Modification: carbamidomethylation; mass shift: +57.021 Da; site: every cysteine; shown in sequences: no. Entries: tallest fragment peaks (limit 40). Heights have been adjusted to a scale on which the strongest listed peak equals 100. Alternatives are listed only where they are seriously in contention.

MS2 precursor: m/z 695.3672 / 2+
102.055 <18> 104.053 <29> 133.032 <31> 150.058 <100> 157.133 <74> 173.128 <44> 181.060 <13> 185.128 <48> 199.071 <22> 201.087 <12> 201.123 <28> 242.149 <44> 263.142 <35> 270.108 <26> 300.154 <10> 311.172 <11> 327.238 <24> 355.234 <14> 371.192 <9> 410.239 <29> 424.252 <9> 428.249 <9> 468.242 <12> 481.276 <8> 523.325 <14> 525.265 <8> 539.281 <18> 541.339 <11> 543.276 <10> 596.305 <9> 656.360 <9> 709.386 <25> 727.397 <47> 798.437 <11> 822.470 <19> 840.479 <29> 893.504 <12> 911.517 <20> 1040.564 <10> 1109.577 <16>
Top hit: AIGLSVADLAESIM
How sure: 0.99
Could also be: nothing close
Theoretical neutral mass: 1388.7221 Da
Share of listed intensity explained: 76%
Bonds covered: 10 of 13
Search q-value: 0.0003
Source protein: L-lactate dehydrogenase A chain (LDHA, P00338)
Residues: 251-264
Measured neutral mass: 1388.720 Da
Interpreted peaks: imm E at 102.055, imm M at 104.053, y1+ at 150.058, a2+ at 157.133, internal LS-CO at 173.128, b2+ at 185.128, internal AE at 201.087, internal LS at 201.123, b3+ at 242.149, y2+ at 263.142, internal ADL at 300.154, a4+ at 327.238, b4+ at 355.234, internal ADLA at 371.192, b5-H2O+ at 424.252, b6-H2O+ at 523.325, b6+ at 541.339, b8-H2O+ at 709.386, b8+ at 727.397, b9-H2O+ at 822.470, b9+ at 840.479, b10-H2O+ at 893.504, b10+ at 911.517, b11+ at 1040.564, b12-H2O+ at 1109.577

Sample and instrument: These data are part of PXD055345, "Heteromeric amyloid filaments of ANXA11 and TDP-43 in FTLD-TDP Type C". Origin (species): Homo sapiens. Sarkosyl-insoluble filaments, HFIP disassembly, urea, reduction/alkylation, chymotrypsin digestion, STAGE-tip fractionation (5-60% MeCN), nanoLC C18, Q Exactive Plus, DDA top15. Experimental condition: material: prefrontal cortex, sarkosyl-insoluble filament extract; clinical group: FTLD-TDP type C; extract: sarkosyl-insoluble, chymotrypsin digest; fraction: 1. The peptides come from proteins digested with chymotrypsin. Data were collected with HCD fragmentation on Q Exactive Plus.